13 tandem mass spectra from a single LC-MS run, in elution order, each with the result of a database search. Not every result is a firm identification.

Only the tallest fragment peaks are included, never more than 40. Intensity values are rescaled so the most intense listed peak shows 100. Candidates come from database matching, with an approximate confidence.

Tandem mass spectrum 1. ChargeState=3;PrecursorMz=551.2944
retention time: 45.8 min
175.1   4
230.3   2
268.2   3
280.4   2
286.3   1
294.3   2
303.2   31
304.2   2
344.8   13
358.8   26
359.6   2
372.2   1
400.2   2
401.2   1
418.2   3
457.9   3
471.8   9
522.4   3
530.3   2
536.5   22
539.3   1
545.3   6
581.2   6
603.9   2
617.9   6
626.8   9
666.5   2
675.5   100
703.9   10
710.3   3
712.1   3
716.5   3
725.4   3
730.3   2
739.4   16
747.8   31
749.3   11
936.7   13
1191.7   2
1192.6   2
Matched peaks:
* 175.1 = y1
* 303.2 = y3
* 418.2 = y4
* 581.2 = y5
* 710.3 = y6
* 294.3 = b1++
* 716.5 = b2
* 358.8 = b2++
* 471.8 = b4++
* 536.5 = b5++
* 617.9 = b6++
* 675.5 = b7++
* 703.9 = b8++
* 739.4 = b9++
* 400.2 = y4-H2O
* 666.5 = b7-H2O++
* 545.3 = precursor-H2O+++
Best candidate: [+229.1629]-K[+229.1629]EPEEYN[+0.9840]GAR - 99%
Precursor mass error: -0.3 ppm; Intensity explained: 69%; Bond coverage: 8 of 9; Source protein: protein disulfide-isomerase (PAPYR_5846, A0ABQ8UI21); Location: 225-234; Organism: Paratrimastix pyriformis; Order not shown by the fragments: P3-E4

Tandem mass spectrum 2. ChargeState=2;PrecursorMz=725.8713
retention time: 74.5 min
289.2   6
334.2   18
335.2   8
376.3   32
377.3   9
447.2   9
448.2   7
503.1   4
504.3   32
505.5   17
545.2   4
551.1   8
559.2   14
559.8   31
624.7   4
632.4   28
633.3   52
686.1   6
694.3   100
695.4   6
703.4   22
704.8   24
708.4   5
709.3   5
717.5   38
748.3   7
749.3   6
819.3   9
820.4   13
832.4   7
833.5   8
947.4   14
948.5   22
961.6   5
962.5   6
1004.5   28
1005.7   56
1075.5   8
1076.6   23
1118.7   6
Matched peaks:
* 376.3 = y1
* 504.3 = y2
* 632.4 = y3
* 703.4 = y4
* 832.4 = y5
* 1004.5 = y7
* 503.1 = y7++
* 559.8 = y8++
* 633.3 = y9++
* 334.2 = b3
* 447.2 = b4
* 748.3 = b7
* 819.3 = b8
* 1075.5 = b10
* 947.4 = b9 or y6
* 377.3 = y1 isotope
Best candidate: DAFIGDEAQQK[+229.1629] - 99%
Precursor mass error: -1.5 ppm; Intensity explained: 44%; Bond coverage: 8 of 10; Source protein: Actin 2 (PAPYR_5869, A0ABQ8UGT6); Location: 138-148; Organism: Paratrimastix pyriformis; Order not shown by the fragments: D1-A2, G5-D6

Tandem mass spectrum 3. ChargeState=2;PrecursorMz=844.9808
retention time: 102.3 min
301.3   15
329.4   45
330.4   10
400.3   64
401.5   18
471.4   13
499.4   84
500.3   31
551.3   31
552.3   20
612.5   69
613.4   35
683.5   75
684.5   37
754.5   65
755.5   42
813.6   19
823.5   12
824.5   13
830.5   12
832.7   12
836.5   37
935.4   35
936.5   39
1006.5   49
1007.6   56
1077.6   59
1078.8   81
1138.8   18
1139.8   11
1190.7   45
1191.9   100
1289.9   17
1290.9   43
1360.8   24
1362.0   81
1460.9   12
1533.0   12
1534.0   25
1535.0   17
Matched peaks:
* 551.3 = y5
* 935.4 = y9
* 1006.5 = y10
* 1077.6 = y11
* 1190.7 = y12
* 1289.9 = y13
* 1360.8 = y14
* 329.4 = b1
* 400.3 = b2
* 499.4 = b3
* 612.5 = b4
* 683.5 = b5
* 754.5 = b6
* 1138.8 = b10
* 830.5 = y8-H2O
* 823.5 = b7-H2O
* 301.3 = a1
* 471.4 = a3
* 813.6 = a7
* 836.5 = precursor-H2O++
* 401.5 = b2 isotope
* 500.3 = b3 isotope
* 613.4 = b4 isotope
* 684.5 = b5 isotope
* 1139.8 = b10 isotope
Best candidate: [+229.1629]-VAVLAASPAQ[+0.9840]YGGVR - 95%
Precursor mass error: +0.6 ppm; Intensity explained: 62%; Bond coverage: 7 of 14; Source protein: NADPH-dependent oxidoreductase (PAPYR_896, A0ABQ8UXJ1); Location: 118-132; Organism: Paratrimastix pyriformis; Order not shown by the fragments: S7-Q10, Y11-R15

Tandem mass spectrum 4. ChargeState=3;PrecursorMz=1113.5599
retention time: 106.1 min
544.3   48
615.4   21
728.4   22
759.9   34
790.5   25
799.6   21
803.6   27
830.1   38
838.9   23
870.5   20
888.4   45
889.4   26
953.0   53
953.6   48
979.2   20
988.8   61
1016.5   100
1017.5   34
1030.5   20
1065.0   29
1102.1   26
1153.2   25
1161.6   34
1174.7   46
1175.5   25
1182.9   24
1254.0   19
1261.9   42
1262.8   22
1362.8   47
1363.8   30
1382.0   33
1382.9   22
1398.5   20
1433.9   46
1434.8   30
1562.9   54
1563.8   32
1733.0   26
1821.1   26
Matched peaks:
* 790.5 = y7
* 1016.5 = y9
* 1174.7 = y11
* 1261.9 = y12
* 1362.8 = y13
* 1433.9 = y14
* 1562.9 = y15
* 1733.0 = y17
* 979.2 = y19++
* 544.3 = b3
* 615.4 = b4
* 728.4 = b5
* 799.6 = b6
* 870.5 = b7
* 1182.9 = b10
* 1254.0 = b11
* 1382.0 = b12
* 759.9 = b13++
* 803.6 = b14++
* 838.9 = b15++
* 888.4 = b16++
* 953.0 = b17++
* 988.8 = b18++
* 1161.6 = b22++
* 830.1 = b15-H2O++
* 1102.1 = b21-H2O++
* 1017.5 = y9 isotope
* 1175.5 = y11 isotope
* 1262.8 = y12 isotope
* 1363.8 = y13 isotope
* 1382.9 = b12 isotope
* 1434.8 = y14 isotope
* 1563.8 = y15 isotope
Best candidate: [+229.1629]-QADALAAQLAAQHSAVEATSGTPEAC[+57.0215]AEALR selected as M+1 - 99%
Intensity explained: 86%; Bond coverage: 18 of 30; Source protein: Alpha-actinin A (PAPYR_10900, A0ABQ8U4V7); Location: 770-800; Organism: Paratrimastix pyriformis; Order not shown by the fragments: Q1-D3, Q8-A10, G21-T22, P23-E24, A25-R31

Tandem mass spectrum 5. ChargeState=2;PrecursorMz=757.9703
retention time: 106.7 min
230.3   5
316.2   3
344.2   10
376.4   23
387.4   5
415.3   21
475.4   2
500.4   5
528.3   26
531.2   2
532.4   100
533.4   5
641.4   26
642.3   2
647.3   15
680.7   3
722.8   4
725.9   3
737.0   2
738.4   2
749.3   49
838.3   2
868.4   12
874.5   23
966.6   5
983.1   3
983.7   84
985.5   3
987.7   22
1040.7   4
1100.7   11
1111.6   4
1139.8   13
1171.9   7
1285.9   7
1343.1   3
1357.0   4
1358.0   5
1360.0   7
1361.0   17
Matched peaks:
* 376.4 = y1
* 475.4 = y2
* 532.4 = y3
* 647.3 = y4
* 874.5 = y6
* 987.7 = y7
* 1100.7 = y8
* 1171.9 = y9
* 344.2 = b1
* 415.3 = b2
* 528.3 = b3
* 641.4 = b4
* 868.4 = b6
* 983.7 = b7
* 1040.7 = b8
* 1139.8 = b9
* 738.4 = b5-NH3
* 966.6 = b7-NH3
* 316.2 = a1
* 387.4 = a2
* 500.4 = a3
* 749.3 = precursor-H2O++
* 533.4 = y3 isotope
* 642.3 = b4 isotope
Best candidate: [+229.1629]-NALLNIDGVK[+229.1629] - 99%
Precursor mass error: +1.8 ppm; Intensity explained: 87%; Bond coverage: 8 of 9; Source protein: 60S ribosomal protein L35a-1 (PAPYR_3119, A0ABQ8UT20); Location: 24-33; Organism: Paratrimastix pyriformis; Order not shown by the fragments: N5-I6

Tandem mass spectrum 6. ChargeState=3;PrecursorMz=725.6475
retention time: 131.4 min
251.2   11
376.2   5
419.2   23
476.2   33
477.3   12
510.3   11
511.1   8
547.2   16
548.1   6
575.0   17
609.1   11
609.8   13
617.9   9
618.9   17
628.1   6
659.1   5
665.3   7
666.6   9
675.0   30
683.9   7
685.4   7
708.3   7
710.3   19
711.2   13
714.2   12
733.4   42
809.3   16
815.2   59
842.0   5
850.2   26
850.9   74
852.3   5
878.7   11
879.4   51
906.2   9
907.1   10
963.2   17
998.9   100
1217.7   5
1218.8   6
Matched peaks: -
Best candidate: no confident match

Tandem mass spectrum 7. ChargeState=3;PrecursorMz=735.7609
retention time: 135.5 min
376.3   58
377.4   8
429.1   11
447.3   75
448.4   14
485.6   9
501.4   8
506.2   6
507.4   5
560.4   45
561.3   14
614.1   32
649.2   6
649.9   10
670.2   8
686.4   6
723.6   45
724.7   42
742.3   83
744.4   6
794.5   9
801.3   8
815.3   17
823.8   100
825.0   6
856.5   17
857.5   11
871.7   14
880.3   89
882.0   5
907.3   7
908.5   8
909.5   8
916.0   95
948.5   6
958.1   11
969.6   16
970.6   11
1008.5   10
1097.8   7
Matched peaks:
* 376.3 = y1
* 447.3 = y2
* 560.4 = y3
* 723.6 = y4
* 794.5 = y5
* 908.5 = y6
* 501.4 = b3
* 686.4 = b5
* 856.5 = b7
* 969.6 = b8
* 485.6 = b8++
* 1097.8 = b9
* 614.1 = b10++
* 742.3 = b13++
* 823.8 = b14++
* 880.3 = b15++
* 916.0 = b16++
* 377.4 = y1 isotope
* 448.4 = y2 isotope
* 561.3 = y3 isotope
* 857.5 = b7 isotope
* 970.6 = b8 isotope
Best candidate: [+229.1629]-SLAGQGLLQEANAYLAK[+229.1629] - 99%
Precursor mass error: +1.7 ppm; Intensity explained: 80%; Bond coverage: 12 of 16; Source protein: Sec16 Sec23-binding domain-containing protein (PAPYR_5208, A0ABQ8ULS4); Location: 818-834; Organism: Paratrimastix pyriformis; Order not shown by the fragments: S1-A3, G4-Q5, G6-L7

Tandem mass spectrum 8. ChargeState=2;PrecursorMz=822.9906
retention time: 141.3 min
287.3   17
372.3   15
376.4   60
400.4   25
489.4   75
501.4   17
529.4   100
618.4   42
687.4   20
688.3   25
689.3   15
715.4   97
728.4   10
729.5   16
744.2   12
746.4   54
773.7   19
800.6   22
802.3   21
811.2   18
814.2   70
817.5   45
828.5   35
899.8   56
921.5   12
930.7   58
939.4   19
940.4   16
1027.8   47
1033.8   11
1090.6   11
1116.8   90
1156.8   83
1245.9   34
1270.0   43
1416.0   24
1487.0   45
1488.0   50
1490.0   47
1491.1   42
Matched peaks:
* 376.4 = y1
* 489.4 = y2
* 618.4 = y3
* 746.4 = y4
* 817.5 = y5
* 930.7 = y6
* 1116.8 = y7
* 1245.9 = y8
* 287.3 = b1
* 400.4 = b2
* 529.4 = b3
* 715.4 = b4
* 828.5 = b5
* 899.8 = b6
* 1027.8 = b7
* 1156.8 = b8
* 1270.0 = b9
* 728.4 = y4-H2O
* 729.5 = y4-NH3
* 372.3 = a2
* 501.4 = a3
* 687.4 = a4
* 800.6 = y5-NH3 or a5
* 814.2 = precursor-H2O++
Best candidate: [+229.1629]-GLEWLAQELK[+229.1629] - 99%
Precursor mass error: +0.9 ppm; Intensity explained: 75%; Bond coverage: 9 of 9; Source protein: ADP-ribosylation factor 1 (PAPYR_8108, A0ABQ8UBF6); Location: 212-221; Organism: Paratrimastix pyriformis; Order not shown by the fragments: none

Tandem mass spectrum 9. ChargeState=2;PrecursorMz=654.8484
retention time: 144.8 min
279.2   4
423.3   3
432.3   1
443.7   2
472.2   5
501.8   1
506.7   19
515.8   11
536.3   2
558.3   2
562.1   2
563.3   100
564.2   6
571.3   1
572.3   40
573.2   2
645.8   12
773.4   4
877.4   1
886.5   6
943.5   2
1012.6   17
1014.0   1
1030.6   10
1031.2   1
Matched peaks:
* 279.2 = y2
* 423.3 = y4
* 536.3 = y5
* 432.3 = b2
* 773.4 = b5
* 886.5 = b6
* 943.5 = b7
* 1030.6 = b8
* 1012.6 = b8-H2O
* 645.8 = precursor-H2O++
Best candidate: [+229.1629]-TTPDELGSLF - 99%
Precursor mass error: +0.8 ppm; Intensity explained: 24%; Bond coverage: 5 of 9; Order not shown by the fragments: T1-T2, P3-E5, L9-F10

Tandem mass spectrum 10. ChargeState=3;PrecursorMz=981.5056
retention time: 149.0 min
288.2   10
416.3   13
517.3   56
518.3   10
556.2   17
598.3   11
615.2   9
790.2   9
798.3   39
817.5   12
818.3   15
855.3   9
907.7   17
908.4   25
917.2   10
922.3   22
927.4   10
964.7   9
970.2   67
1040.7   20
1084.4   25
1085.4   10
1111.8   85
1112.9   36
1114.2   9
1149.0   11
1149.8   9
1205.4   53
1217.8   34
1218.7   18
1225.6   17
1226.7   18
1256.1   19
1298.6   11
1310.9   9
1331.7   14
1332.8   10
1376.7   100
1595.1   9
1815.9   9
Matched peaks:
* 288.2 = y2
* 416.3 = y3
* 517.3 = y4
* 1040.7 = b7
* 1111.8 = b8
* 798.3 = b13++
* 855.3 = b14++
* 518.3 = y4 isotope
* 1112.9 = b8 isotope
Best candidate: [+229.1629]-NEVILELAPEEGANPEDDM[+15.9949]LTQLR selected as M+1 - 60% / [+229.1629]-NEVILELAPEEGAN[+0.9840]PEDDM[+15.9949]LTQLR - 5% / none of these - 35%

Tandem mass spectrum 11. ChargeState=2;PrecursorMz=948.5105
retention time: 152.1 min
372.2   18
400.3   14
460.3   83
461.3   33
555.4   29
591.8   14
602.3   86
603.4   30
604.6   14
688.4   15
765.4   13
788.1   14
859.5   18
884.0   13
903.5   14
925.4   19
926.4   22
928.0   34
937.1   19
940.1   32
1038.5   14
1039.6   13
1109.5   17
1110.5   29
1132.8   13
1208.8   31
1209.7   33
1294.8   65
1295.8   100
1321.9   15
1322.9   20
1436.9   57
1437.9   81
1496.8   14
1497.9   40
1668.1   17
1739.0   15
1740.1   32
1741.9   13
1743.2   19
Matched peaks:
* 460.3 = y4
* 688.4 = y6
* 1294.8 = y11
* 1496.8 = y13
* 400.3 = b2
* 602.3 = b4
* 765.4 = b5
* 925.4 = b6
* 1038.5 = b7
* 1109.5 = b8
* 1208.8 = b9
* 1321.9 = b10
* 1436.9 = b11
* 372.2 = a2 or y3-NH3
* 461.3 = y4 isotope
* 603.4 = b4 isotope
Best candidate: [+229.1629]-GISDYC[+57.0215]LAVIDALTR - 99%
Precursor mass error: +2.1 ppm; Intensity explained: 45%; Bond coverage: 9 of 14; Source protein: Uncharacterized protein (PAPYR_3501, A0ABQ8UQY1); Location: 732-746; Organism: Paratrimastix pyriformis; Order not shown by the fragments: G1-I2, S3-D4, A12-R15

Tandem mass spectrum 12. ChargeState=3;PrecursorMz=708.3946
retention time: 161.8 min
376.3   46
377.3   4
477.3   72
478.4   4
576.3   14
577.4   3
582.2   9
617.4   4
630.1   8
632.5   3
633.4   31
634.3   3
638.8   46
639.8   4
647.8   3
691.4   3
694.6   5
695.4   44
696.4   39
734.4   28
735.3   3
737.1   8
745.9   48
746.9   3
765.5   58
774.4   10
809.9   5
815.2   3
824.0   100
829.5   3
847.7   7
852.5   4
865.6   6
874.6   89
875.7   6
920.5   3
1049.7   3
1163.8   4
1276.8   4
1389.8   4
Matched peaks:
* 376.3 = y1
* 477.3 = y2
* 633.4 = y4
* 734.4 = y5
* 847.7 = y6
* 691.4 = b4
* 1163.8 = b8
* 582.2 = b8++
* 1276.8 = b9
* 638.8 = b9++
* 1389.8 = b10
* 695.4 = b10++
* 745.9 = b11++
* 774.4 = b12++
* 824.0 = b13++
* 874.6 = b14++
* 829.5 = y6-H2O
* 630.1 = b9-H2O++
* 737.1 = b11-H2O++
* 765.5 = b12-H2O++
* 815.2 = b13-H2O++
* 865.6 = b14-H2O++
* 576.3 = y3 or a3
* 377.3 = y1 isotope
* 478.4 = y2 isotope
* 634.3 = y4 isotope
* 735.3 = y5 isotope
Best candidate: [+229.1629]-TLC[+57.0215]SEVEN[+0.9840]LITGVTK[+229.1629] - 50% / none of these - 50%

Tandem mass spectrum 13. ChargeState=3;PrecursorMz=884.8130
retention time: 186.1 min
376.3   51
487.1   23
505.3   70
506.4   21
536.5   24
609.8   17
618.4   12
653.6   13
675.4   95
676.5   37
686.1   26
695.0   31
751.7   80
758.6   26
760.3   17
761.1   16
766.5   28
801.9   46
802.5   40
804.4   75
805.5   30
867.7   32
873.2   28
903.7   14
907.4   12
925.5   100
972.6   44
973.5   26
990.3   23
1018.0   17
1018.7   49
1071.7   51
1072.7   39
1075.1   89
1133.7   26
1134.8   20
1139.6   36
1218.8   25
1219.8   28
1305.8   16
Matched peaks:
* 376.3 = y1
* 505.3 = y2
* 618.4 = y3
* 675.4 = y4
* 804.4 = y5
* 903.7 = y6
* 1018.7 = y7
* 1133.7 = y8
* 758.6 = b5
* 972.6 = b7
* 1071.7 = b8
* 536.5 = b8++
* 1218.8 = b9
* 1305.8 = b10
* 653.6 = b10++
* 760.3 = b12++
* 925.5 = b15++
* 1018.0 = b17++
* 1075.1 = b18++
* 695.0 = b11-H2O++
* 751.7 = b12-H2O++
* 506.4 = y2 isotope
* 676.5 = y4 isotope
* 805.5 = y5 isotope
* 973.5 = b7 isotope
* 1072.7 = b8 isotope
* 1134.8 = y8 isotope
Best candidate: [+229.1629]-GIQMVDVVFSTLDDVEGLEK[+229.1629] - 99%
Precursor mass error: +1.4 ppm; Intensity explained: 76%; Bond coverage: 13 of 19; Source protein: Citrate lyase alpha chain (PAPYR_9652, A0ABQ8U7X2); Location: 882-901; Organism: Paratrimastix pyriformis; Order not shown by the fragments: G1-V5, D6-V7, T11-L12

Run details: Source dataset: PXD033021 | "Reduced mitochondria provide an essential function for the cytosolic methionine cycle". Sample source (organism): Paratrimastix pyriformis. Conditions of this sample: material: cells; tmt channels: differential centrifugation subcellular fractions (LOPIT). The peptides result from digestion with trypsin. MS/MS on Orbitrap Fusion, fragmentation by CID. Fragment masses are of low resolution, good to about 0.5 m/z.